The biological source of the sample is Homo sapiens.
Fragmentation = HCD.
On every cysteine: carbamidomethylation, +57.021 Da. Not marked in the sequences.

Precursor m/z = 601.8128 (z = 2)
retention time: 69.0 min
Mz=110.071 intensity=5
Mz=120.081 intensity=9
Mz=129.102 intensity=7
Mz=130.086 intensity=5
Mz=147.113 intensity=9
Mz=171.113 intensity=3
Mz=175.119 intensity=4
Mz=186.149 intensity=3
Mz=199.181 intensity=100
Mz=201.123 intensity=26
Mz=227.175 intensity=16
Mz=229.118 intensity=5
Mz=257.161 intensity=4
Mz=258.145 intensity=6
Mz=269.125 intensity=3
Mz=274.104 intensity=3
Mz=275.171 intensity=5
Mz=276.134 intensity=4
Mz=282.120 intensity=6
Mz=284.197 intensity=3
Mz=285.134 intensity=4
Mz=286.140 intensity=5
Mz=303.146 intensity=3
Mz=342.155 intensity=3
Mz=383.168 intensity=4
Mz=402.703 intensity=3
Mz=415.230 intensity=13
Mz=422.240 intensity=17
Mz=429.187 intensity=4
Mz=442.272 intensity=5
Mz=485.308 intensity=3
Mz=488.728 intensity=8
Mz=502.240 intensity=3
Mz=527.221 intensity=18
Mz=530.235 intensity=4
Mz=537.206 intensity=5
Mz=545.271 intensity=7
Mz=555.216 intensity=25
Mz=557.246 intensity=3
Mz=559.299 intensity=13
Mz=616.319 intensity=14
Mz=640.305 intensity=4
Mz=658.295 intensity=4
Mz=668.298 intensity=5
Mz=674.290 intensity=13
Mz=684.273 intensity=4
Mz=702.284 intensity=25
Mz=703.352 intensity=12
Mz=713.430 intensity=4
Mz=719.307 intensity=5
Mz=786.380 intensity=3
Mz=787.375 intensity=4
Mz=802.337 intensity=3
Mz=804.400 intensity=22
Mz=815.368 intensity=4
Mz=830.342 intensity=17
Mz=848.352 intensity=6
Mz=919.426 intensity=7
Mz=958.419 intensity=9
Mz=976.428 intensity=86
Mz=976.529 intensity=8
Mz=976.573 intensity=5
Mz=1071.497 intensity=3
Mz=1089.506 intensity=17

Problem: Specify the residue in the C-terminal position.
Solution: Lysine, written K.

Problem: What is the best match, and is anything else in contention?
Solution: IIGDTSGHFQK
P(correct): 99%

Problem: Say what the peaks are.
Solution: [(147.113, "y1"), (275.171, "y2"), (422.240, "y3"), (559.299, "y4"), (616.319, "y5"), (703.352, "y6"), (804.400, "y7"), (402.703, "y7²⁺"), (919.426, "y8"), (488.728, "y9²⁺"), (545.271, "y10²⁺"), (227.175, "b2"), (284.197, "b3"), (129.102, "y1-H2O"), (130.086, "y1-NH3"), (257.161, "y2-H2O"), (258.145, "y2-NH3"), (787.375, "y7-NH3"), (199.181, "a2"), (171.113, "internal IG"), (274.104, "internal GDT"), (276.134, "internal FQ"), (282.120, "internal SGH"), (285.134, "internal HF"), (286.140, "internal IGD"), (342.155, "internal GHF"), (383.168, "internal TSGH"), (429.187, "internal SGHF"), (110.071, "imm H"), (120.081, "imm F")]

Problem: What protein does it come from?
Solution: Annexin A6 (ANXA6, P08133), residues 146 to 156.